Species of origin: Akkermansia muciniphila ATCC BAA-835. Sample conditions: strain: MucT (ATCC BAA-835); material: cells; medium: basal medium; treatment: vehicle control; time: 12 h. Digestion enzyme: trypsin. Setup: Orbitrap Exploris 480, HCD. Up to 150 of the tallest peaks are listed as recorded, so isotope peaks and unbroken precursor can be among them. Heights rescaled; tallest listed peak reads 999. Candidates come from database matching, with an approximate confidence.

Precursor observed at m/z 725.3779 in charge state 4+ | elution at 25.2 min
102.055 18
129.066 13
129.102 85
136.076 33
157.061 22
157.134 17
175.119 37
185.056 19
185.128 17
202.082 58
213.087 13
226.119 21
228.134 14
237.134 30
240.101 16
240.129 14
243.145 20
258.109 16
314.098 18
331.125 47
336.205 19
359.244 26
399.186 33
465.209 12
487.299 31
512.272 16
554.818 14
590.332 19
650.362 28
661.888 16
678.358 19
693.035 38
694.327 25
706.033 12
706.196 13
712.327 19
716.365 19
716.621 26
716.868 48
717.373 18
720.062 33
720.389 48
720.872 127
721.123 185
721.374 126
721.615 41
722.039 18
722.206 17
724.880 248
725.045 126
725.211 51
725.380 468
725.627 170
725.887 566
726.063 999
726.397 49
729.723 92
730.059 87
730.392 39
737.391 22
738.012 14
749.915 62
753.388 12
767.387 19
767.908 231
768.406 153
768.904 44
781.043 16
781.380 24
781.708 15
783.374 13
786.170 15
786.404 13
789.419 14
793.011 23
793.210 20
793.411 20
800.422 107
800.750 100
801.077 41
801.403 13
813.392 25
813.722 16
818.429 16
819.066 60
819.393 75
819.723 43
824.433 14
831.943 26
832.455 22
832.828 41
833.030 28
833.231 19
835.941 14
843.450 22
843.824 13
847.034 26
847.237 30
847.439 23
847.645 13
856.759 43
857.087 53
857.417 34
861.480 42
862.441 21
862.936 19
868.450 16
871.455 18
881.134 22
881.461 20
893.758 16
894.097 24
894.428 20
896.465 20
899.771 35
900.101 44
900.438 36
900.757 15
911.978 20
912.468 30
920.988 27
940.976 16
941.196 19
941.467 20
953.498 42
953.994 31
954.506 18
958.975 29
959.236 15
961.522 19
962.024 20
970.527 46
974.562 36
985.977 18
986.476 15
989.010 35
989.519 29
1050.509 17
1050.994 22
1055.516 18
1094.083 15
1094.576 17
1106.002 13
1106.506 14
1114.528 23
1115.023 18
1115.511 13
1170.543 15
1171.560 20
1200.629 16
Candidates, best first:
1) EQNKPDPLANEKPAEEKLLMRYER (90%)
Elemental formula: C125H204N36O41S
Theoretical neutral mass: 2897.4705 Da
Explained intensity: 33%
Bonds covered: 10 of 23
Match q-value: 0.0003
Neutral mass: 2897.482 Da
Residues whose order the peaks leave open: E1-Q2, N3-K4, P5-D6, P7-L8, P13-E16, K17-E23
Matched peaks: 102.055 -> a1, 136.076 -> imm. Y, 175.119 -> y1, 240.101 -> b2-H2O, 258.109 -> b2, 512.272 -> y12 3+, 554.818 -> y8 2+, 712.327 -> b6, 720.872 -> parent-H2O 4+, 721.123 -> parent-NH3 4+, 721.374 -> parent-NH3 4+ 13C, 725.380 -> parent 4+, 725.627 -> parent 4+ 13C, 729.723 -> y18 3+, 730.059 -> y18 3+ 13C, 730.392 -> y18 3+ 13C2, 767.908 -> y12 2+, 768.406 -> y12 2+ 13C, 768.904 -> y12 2+ 13C2, 800.422 -> y20 3+, 800.750 -> y20 3+ 13C, 831.943 -> y13 2+, 881.134 -> y22 3+, 881.461 -> y22 3+ 13C, 896.465 -> y14 2+, 953.498 -> y15 2+, 953.994 -> y15 2+ 13C, 989.010 -> y16 2+, 989.519 -> y16 2+ 13C, 1094.083 -> y18 2+, 1094.576 -> y18 2+ 13C
Probable second peptide in the scan: SNEINLQEFKMHEKDSGSSSYQIAR, charge 4, m/z 725.34; its peaks: 202.082 -> b2, 331.125 -> b3, 487.299 -> y4, 650.362 -> y5, 737.391 -> y6, 1055.516 -> y10, 1170.543 -> y11